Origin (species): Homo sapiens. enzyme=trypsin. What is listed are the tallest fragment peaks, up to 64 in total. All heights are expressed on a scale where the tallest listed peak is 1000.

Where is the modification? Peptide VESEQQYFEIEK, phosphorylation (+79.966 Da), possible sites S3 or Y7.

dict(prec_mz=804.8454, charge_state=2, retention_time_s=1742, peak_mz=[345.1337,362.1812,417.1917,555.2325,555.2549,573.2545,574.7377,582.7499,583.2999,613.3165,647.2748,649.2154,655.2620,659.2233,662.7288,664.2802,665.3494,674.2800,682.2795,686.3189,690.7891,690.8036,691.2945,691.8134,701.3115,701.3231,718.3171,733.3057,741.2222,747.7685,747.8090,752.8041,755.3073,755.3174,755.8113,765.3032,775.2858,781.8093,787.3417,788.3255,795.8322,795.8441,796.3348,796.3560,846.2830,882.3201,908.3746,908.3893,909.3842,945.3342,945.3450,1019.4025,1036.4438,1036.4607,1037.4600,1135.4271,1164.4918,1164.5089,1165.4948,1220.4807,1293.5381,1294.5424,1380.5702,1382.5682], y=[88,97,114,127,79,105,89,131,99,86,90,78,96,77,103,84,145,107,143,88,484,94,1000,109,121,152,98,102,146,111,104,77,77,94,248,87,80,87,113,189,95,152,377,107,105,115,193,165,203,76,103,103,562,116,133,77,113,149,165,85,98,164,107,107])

The modification is on Y7: VESEQQY(+79.97)FEIEK. Y7 fits y8^2+ at 582.7499, y6 at 908.3746 and y7 at 1036.4438; the alternative, S3, fails to.

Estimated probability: 99%
Fragment ions:
| m/z | ion |
|---|---|
| 555.2325 | b5-18 |
| 573.2545 | b5 |
| 582.7499 | y8^2+ |
| 647.2748 | y9^2+ |
| 665.3494 | y5 |
| 682.2795 | y10-17^2+ |
| 690.7891 | y10^2+ |
| 701.3115 | b6 |
| 755.3073 | y11^2+ |
| 795.8441 | parent-18^2+ |
| 796.3348 | parent-17^2+ |
| 908.3746 | y6 |
| 909.3842 | y6 isotope |
| 1019.4025 | y7-17 |
| 1036.4438 | y7 |
| 1164.4918 | y8 |
| 1293.5381 | y9 |
| 1380.5702 | y10 |